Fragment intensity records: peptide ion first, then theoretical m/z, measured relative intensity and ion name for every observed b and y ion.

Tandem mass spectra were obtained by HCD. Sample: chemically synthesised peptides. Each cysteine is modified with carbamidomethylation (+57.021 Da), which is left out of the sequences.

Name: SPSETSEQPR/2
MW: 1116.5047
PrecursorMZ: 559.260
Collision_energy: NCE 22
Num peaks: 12
185.092 49 b2+
272.172 77 y2+
400.230 36 y3+
401.167 74 b4+
467.217 45 y8++
502.214 30 b5+
515.744 95 y9++
529.273 30 y4+
589.246 25 b6+
616.305 81 y5+
717.353 100 y6+
933.427 85 y8+

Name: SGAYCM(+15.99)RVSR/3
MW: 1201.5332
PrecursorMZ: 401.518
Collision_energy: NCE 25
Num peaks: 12
145.061 36 b2+
175.119 3 y1+
216.098 9 b3+
259.164 1 y4++
262.151 3 y2+
332.682 4 y5++
361.219 1 y3+
379.161 1 b4+
412.697 37 y6++
494.229 100 y7++
529.747 89 y8++
558.258 85 y9++

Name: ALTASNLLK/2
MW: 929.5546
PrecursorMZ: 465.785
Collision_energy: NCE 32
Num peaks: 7
147.113 35 y1+
185.128 45 b2+
260.197 15 y2+
373.281 6 y3+
574.356 24 y5+
645.393 31 y6+
746.441 100 y7+

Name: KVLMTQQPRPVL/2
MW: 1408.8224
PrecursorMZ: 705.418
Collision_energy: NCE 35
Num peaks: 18
132.102 3 y1+
228.171 13 b2+
328.223 8 y3+
341.255 14 b3+
472.295 6 b4+
484.324 3 y4+
541.811 2 b9++
581.377 49 y5+
639.871 2 b11++
701.401 3 b6+
709.436 18 y6+
829.460 5 b7+
837.494 25 y7+
938.542 62 y8+
1069.582 67 y9+
1082.614 2 b9+
1182.666 100 y10+
1281.735 26 y11+

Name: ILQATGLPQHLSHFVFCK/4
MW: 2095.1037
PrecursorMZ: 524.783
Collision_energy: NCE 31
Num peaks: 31
147.113 5 y1+
227.175 18 b2+
307.143 16 y2+
350.678 3 y5++
355.234 6 b3+
392.199 1 y9+++
419.207 3 y6++
454.212 19 y3+
462.723 2 y7++
467.236 23 y11+++
504.931 3 y12+++
519.266 4 y8++
523.938 2 y13+++
553.280 9 y4+
557.621 4 y14+++
581.300 3 y15+++
584.340 2 b6+
587.795 20 y9++
651.824 4 y10++
700.349 100 y5+
700.351 100 y11++
756.893 4 y12++
785.403 13 y13++
835.927 13 y14++
837.408 8 y6+
871.446 11 y15++
924.440 14 y7+
1037.524 7 y8+
1174.583 7 y9+
1302.641 1 y10+
1399.694 3 y11+

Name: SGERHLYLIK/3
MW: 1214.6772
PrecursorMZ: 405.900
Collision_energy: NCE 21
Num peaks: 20
145.061 3 b2+
147.113 34 y1+
260.197 9 y2+
274.103 2 b3+
284.135 28 b5++
325.218 14 y5++
340.677 34 b6++
373.281 11 y3+
422.209 49 b7++
430.204 2 b4+
471.798 12 y7++
478.751 100 b8++
535.293 28 b9++
536.344 37 y4+
564.830 22 y9++
567.263 36 b5+
649.428 14 y5+
680.347 8 b6+
843.411 7 b7+
956.495 14 b8+

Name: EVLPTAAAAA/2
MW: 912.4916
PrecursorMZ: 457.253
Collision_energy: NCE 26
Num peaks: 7
161.092 100 y2+
229.118 22 b2+
342.202 16 b3+
572.304 27 y7+
611.340 36 b6+
682.377 80 b7+
753.414 39 b8+

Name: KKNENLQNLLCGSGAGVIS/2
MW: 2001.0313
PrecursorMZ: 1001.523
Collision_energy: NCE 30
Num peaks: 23
219.134 23 y2+
257.197 5 b2+
500.283 7 b4+
503.282 8 y6+
614.326 9 b5+
647.336 9 y8+
678.359 14 b11++
706.869 6 b12++
727.410 22 b6+
750.385 8 b13++
778.896 27 b14++
807.367 13 y9+
814.415 41 b15++
842.925 80 b16++
855.468 30 b7+
892.460 100 b17++
920.451 8 y10+
937.475 8 y18++
949.002 50 b18++
969.511 28 b8+
1082.595 30 b9+
1195.679 39 b10+
1355.710 10 b11+

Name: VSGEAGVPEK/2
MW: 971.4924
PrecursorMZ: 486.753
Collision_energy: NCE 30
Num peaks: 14
147.113 30 y1+
187.108 34 b2+
244.129 5 b3+
276.155 4 y2+
365.193 3 y7++
373.208 100 y3+
437.219 3 y9++
472.277 4 y4+
501.230 10 b6+
529.298 21 y5+
600.335 38 y6+
729.378 19 y7+
786.399 65 y8+
873.431 69 y9+

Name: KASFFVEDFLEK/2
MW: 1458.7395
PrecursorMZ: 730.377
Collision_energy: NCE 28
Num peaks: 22
147.113 54 y1+
200.139 50 b2+
276.155 61 y2+
287.171 22 b3+
389.239 20 y3+
434.240 21 b4+
462.727 6 b8++
536.308 70 y4+
581.308 30 b5+
651.335 24 y5+
680.377 26 b6+
780.377 45 y6+
809.419 16 b7+
879.446 59 y7+
924.446 52 b8+
1026.514 74 y8+
1071.515 35 b9+
1173.583 34 y9+
1184.599 39 b10+
1260.615 100 y10+
1313.641 42 b11+
1331.652 73 y11+

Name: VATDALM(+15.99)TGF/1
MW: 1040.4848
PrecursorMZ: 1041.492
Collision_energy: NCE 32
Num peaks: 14
166.086 13 y1+
171.113 26 b2+
223.108 12 y2+
272.160 18 b3+
324.155 25 y3+
387.187 46 b4+
458.225 100 b5+
471.191 60 y4+
571.309 59 b6+
584.275 14 y5+
655.312 4 y6+
718.344 17 b7+
819.392 3 b8+
876.413 3 b9+

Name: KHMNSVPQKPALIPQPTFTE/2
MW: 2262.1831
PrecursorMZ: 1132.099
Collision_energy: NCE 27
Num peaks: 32
148.060 1 y1+
249.108 1 y2+
266.161 9 b2+
396.177 5 y3+
397.202 6 b3+
497.224 1 y4+
511.245 3 b4+
594.277 83 y5+
598.277 4 b5+
666.366 1 b12++
697.345 76 b6+
722.336 3 y6+
722.908 4 b13++
771.435 2 b14++
794.398 2 b7+
819.388 100 y7+
835.464 15 b15++
883.990 3 b16++
922.456 6 b8+
932.472 12 y8+
934.514 6 b17++
1008.048 12 b18++
1045.556 1 y9+
1050.551 18 b9+
1058.572 8 b19++
1068.051 7 y19++
1213.646 9 y11+
1218.641 2 b11+
1331.725 6 b12+
1341.741 2 y12+
1444.809 26 b13+
1566.853 4 y14+